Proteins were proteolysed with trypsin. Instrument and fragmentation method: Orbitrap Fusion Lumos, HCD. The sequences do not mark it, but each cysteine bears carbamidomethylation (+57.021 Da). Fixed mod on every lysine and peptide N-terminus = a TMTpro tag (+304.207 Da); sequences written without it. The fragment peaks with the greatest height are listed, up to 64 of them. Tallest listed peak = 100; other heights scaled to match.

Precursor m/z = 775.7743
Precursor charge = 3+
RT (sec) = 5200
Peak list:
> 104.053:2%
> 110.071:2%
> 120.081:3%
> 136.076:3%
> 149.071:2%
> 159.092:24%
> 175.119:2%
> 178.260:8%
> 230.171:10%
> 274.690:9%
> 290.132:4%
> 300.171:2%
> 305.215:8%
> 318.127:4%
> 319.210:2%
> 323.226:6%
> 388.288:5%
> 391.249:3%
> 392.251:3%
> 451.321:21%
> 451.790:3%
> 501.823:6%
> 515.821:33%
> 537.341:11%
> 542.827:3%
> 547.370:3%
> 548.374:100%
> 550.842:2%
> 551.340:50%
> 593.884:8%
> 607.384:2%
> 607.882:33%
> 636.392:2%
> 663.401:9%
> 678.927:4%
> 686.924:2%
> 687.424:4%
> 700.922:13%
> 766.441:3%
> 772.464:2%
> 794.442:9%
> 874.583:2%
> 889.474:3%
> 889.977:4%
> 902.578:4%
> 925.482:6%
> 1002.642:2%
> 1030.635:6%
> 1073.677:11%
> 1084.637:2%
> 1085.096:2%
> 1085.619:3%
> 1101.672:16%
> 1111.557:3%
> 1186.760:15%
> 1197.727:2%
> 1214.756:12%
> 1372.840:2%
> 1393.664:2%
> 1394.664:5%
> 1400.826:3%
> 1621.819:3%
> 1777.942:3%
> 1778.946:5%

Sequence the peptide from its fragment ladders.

At charge 3+, a precursor m/z of 775.7743 gives a neutral mass of 2324.301 Da.

y series (read from the C-terminus; start 19.018, water plus a proton):
y1 451.321: +432.303 = K(+304.21)
y2 548.374: +97.053 = P
y3 663.401: +115.027 = D
y4 794.442: +131.041 = M
y5 925.482: +131.040 = M
y6 1111.557: +186.075 = W
From the final y ion to the whole peptide (MH+): 1213.75 = an open gap

b series, read from the N-terminus, beginning at a proton (1.007):
b 902.578: +901.571 = an open gap
b 1030.635: +128.057 = Q
b 1101.672: +71.037 = A
b 1214.756: +113.084 = L/I
b 1400.826: +186.070 = W
b 1777.942: +377.116 = an open gap
How far from the last b ion to MH+ minus water? 529.36 = tentatively K(+304.21) + P, order unknown

Result: [gap 901.571]QALWMMDPK, incomplete where a mass is shown. Leu and Ile weigh the same, so both are written L.

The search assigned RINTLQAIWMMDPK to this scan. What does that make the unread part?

[TMTpro]-RINTL weighs 901.567, for the gap of 901.571.
The peptide's calculated mass is 2324.299 Da.

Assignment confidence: 0.99
Annotation: y1 at 451.321 | y2 at 548.374 | y2(2+) at 274.690 | y3 at 663.401 | y4 at 794.442 | y5 at 925.482 | y6 at 1111.557 | b5 at 902.578 | b5(2+) at 451.790 | b6 at 1030.635 | b6(2+) at 515.821 | b7 at 1101.672 | b7(2+) at 551.340 | b8 at 1214.756 | b8(2+) at 607.882 | b9 at 1400.826 | b9(2+) at 700.922 | b10(2+) at 766.441 | b12 at 1777.942 | b12(2+) at 889.474 | b4-NH3 at 772.464 | b7-NH3 at 1084.637 | b7-NH3(2+) at 542.827 | b8-NH3 at 1197.727 | a5 at 874.583 | a6 at 1002.642 | a7 at 1073.677 | a8 at 1186.760 | a9 at 1372.840 | WM-CO internal at 290.132 | IW internal at 300.171 | WM internal at 318.127 | imm(M) at 104.053 | imm(W) at 159.092 | whole tag at 305.215 | b12(2+) 13C at 889.977 | b12 13C at 1778.946